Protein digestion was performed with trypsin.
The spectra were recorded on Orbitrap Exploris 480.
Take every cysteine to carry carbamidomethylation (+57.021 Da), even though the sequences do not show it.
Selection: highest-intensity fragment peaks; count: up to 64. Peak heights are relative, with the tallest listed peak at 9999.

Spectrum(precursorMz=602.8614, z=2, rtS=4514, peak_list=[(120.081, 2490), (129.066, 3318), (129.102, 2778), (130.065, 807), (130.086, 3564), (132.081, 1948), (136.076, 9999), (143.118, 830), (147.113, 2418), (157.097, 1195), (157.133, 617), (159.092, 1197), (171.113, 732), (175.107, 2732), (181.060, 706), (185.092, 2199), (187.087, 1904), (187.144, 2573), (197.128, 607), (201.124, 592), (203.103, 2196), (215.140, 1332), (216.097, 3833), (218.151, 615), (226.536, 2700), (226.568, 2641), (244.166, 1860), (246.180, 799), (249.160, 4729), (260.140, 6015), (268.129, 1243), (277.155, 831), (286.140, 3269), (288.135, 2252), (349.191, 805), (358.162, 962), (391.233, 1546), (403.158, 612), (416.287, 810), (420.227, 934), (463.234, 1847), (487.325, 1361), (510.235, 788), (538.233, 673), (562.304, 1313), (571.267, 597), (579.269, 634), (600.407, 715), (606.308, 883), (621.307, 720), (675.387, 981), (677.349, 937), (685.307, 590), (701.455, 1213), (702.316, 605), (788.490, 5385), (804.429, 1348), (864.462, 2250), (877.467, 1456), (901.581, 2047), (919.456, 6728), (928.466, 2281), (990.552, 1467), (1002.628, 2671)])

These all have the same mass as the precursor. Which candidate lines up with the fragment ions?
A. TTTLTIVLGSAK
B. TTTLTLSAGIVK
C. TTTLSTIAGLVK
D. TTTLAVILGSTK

C, namely TTTLSTIAGLVK.

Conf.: confident
Explained peaks: 129.102 [y(1)-H2O]; 130.086 [y(1)-NH3]; 147.113 [y(1)]; 175.107 [a(2)]; 185.092 [b(2)-H2O]; 203.103 [b(2)]; 246.180 [y(2)]; 286.140 [b(3)-H2O]; 416.287 [y(4)]; 487.325 [y(5)]; 600.407 [y(6)]; 701.455 [y(7)]; 788.490 [y(8)]; 901.581 [y(9)]; 1002.628 [y(10)]
Probably co-isolated: TWDELVNMAK, 2+, precursor 603.79. Ions: 218.151 [y(2)]; 288.135 [b(2)]; 349.191 [y(3)]; 463.234 [y(4)]; 562.304 [y(5)]; 675.387 [y(6)]; 804.429 [y(7)]; 919.456 [y(8)]